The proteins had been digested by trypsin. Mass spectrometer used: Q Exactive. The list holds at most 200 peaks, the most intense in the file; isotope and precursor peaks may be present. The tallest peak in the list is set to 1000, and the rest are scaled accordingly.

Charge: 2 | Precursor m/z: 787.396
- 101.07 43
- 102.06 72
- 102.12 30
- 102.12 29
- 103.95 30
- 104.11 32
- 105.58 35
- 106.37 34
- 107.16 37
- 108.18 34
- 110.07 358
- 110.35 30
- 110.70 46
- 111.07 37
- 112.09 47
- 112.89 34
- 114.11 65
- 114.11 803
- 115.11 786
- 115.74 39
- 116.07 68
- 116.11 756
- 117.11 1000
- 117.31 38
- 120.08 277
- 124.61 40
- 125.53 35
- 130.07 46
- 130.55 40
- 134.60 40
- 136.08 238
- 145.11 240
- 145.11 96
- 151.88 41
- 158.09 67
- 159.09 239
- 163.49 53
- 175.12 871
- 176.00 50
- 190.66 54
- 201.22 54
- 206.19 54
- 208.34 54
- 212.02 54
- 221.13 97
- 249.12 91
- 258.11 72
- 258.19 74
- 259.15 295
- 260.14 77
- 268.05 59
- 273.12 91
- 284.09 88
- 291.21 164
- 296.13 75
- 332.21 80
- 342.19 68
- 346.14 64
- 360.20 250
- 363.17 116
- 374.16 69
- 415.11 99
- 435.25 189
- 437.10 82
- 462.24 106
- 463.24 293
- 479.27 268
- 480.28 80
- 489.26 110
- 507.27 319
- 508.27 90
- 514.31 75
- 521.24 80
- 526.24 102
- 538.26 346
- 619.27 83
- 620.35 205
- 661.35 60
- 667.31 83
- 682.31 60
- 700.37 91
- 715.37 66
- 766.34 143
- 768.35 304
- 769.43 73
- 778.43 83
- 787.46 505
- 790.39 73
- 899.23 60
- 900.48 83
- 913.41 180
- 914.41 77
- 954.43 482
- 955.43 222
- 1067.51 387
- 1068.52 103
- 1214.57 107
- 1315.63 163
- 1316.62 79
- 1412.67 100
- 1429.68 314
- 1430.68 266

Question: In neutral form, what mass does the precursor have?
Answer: Neutral mass = 2 × (m/z − 1.00728) = 1572.777 Da.

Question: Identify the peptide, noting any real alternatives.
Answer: [iTRAQ4plex]-NTFLWTEFTDR (probable)

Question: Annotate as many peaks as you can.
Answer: reporter = 117.11, y1 = 175.12, reporter = 114.11, reporter = 115.11, reporter = 116.11, y7 = 954.43, y8 = 1067.51, y4 = 538.26, b3 = 507.27, y6 = 768.35, b1 = 259.15, imm(F) = 120.08, a3 = 479.27, b2 = 360.20, intact tag = 145.11, imm(W) = 159.09, y7 isotope = 955.43, b4 = 620.35, y10 = 1315.63, b3-H2O = 489.26, y9 = 1214.57, y8 isotope = 1068.52, int(TF-CO) = 221.13, int(TF) = 249.12, y2-NH3 = 273.12, b3 isotope = 508.27, y5 = 667.31, y4-NH3 = 521.24, a3 isotope = 480.28, a2 = 332.21, y10 isotope = 1316.62, imm(E) = 102.06, b2-H2O = 342.19, y1-NH3 = 158.09, reporter = 114.11, imm(R-NH3) = 112.09

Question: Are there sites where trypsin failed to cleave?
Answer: None were missed.

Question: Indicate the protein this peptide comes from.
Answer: Type 1 phosphatidylinositol 4,5-bisphosphate 4-phosphatase (Pip4p1, Q3TWL2), residues 186 to 196.

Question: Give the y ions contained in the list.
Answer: y1, y4, y5, y6, y7, y8, y9 and y10.

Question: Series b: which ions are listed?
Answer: b1, b2, b3 and b4.